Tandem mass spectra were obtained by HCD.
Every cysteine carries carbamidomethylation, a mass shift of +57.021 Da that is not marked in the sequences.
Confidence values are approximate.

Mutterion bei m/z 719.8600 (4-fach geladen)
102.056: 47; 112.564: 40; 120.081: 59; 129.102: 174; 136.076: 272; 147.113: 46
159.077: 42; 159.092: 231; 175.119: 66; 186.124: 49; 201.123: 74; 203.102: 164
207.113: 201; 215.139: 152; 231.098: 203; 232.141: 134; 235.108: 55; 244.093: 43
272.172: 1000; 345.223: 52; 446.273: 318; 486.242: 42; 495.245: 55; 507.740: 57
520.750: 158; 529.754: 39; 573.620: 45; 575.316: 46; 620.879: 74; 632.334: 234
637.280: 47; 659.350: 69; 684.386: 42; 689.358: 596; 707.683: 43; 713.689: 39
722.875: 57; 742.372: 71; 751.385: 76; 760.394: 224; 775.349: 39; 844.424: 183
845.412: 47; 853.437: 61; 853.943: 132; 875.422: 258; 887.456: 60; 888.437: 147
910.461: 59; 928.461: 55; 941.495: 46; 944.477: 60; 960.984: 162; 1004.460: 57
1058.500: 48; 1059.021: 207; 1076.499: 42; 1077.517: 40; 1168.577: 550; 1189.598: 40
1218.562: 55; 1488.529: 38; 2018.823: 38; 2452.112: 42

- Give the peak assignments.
  175.119 y(1) +R | 232.141 y(2) +G | 345.223 y(3) +L | 446.273 y(4) +T | 575.316 y(5) +E | 632.334 y(6) +G | 689.358 y(7) +G | 760.394 y(8) +A | 875.422 y(9) +D | 1004.460 y(10) +E | 722.875 y(14)++ | 751.385 y(15)++ +G | 844.424 y(16)++ +W | 944.477 y(18)++ +SL | 231.098 b(2) +TE | 775.349 b(7) | 888.437 b(8) +I | 495.245 b(9)++ +T | 1189.598 b(11) +SL | 887.456 b(16)++ | 1059.021 b(19)++ +VED | 486.242 b(9)-H2O++ | 1058.500 b(10)-H2O | 529.754 b(10)-H2O++ | 203.102 a(2) | 186.124 int GK | 201.123 int SL | 215.139 int TI | 244.093 int DAG | 102.056 imm E | 159.092 imm W

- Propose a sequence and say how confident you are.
  TEEDKATITSLWGKVNVEDAGGETLGR, probability 99%

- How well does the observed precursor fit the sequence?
  Error -3.1 ppm vs. calculated m/z 719.8623.

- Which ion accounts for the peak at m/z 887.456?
  The identity of the m/z 887.456 peak is b(16)++: the first 16 residues (TEEDKATITSLWGKVN), charge 2+.